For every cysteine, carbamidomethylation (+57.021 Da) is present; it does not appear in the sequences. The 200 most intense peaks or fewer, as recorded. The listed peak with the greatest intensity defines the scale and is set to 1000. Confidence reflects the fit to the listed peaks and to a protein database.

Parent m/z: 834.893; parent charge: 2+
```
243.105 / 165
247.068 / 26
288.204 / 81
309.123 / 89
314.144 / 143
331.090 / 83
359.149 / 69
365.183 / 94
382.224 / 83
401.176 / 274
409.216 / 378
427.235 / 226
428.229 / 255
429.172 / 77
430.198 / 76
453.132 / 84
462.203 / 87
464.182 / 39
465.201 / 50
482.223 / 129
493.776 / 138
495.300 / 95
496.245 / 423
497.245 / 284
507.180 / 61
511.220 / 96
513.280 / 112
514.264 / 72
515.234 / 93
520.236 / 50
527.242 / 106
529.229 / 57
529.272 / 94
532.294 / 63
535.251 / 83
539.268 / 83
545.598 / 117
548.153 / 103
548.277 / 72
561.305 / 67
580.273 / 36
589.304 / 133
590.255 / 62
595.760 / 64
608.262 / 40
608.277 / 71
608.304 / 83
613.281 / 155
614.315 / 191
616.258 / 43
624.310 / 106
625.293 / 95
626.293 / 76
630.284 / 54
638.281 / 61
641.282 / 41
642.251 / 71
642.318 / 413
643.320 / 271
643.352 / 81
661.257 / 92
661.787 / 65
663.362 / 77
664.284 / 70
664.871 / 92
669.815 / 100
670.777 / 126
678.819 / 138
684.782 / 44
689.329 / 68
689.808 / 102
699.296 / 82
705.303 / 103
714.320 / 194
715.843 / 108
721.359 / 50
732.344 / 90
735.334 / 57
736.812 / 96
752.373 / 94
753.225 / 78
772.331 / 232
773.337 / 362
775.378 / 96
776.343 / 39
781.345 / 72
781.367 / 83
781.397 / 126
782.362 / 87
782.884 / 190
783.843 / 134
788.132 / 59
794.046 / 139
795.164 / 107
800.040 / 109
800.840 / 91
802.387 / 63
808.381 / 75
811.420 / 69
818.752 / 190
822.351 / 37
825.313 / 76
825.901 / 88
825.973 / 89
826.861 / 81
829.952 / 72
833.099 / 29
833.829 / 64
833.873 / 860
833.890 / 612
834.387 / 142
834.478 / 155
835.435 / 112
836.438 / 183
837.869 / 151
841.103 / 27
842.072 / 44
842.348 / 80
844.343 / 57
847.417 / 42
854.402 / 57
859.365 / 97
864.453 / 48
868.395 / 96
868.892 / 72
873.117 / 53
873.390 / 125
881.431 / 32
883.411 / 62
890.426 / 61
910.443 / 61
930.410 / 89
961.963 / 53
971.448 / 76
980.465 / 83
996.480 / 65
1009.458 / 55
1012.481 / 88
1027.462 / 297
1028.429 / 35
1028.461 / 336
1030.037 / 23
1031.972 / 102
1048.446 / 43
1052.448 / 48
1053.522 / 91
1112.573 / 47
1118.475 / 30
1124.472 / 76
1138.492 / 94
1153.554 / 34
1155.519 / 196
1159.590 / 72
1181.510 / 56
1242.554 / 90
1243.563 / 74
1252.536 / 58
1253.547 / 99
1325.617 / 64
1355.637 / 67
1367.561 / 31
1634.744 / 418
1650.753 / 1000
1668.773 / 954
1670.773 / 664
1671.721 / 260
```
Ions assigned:
  527.242 y4
  772.331 y7
  859.365 y8
  930.410 y9
  1027.462 y10
  1155.519 y11
  1242.554 y12
  1355.637 y13
  243.105 b2
  314.144 b3
  427.235 b4
  514.264 b5
  642.318 b6
  1009.458 y10-H2O
  1138.492 y11-NH3
  669.815 y13-NH3 2+
  409.216 b4-H2O
  496.245 b5-H2O
  624.310 b6-H2O
  625.293 b6-NH3
  721.359 b7-H2O
  825.901 parent-H2O 2+
  1668.773 parent
  497.245 b5-H2O 13C
  626.293 b6-NH3 13C
  643.320 b6 13C
  1028.461 y10 13C
  1243.563 y12 13C
Candidate sequences:
* QNAISQPASGSTFSHH: 99%
Modified residues: none; Molecular formula: C70H105N23O25; Theoretical neutral mass: 1667.7652 Da; Intensity explained: 27%; Precursor neutral mass: 1667.771 Da; Peptide ends: one end was not made by the enzyme; Order taken from the database: Q1-N2, G10-T12, F13-H16

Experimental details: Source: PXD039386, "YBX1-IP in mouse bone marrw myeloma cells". Sample origin: Mus musculus. Sample conditions: material: bone marrow myeloma cells; treatment: immunoprecipitation with anti-YBX1 antibody; extract: YBX1 immunoprecipitate, in-gel trypsin digest. Protein digestion was performed with trypsin. Fragmentation by CID; spectra measured on Q Exactive HF.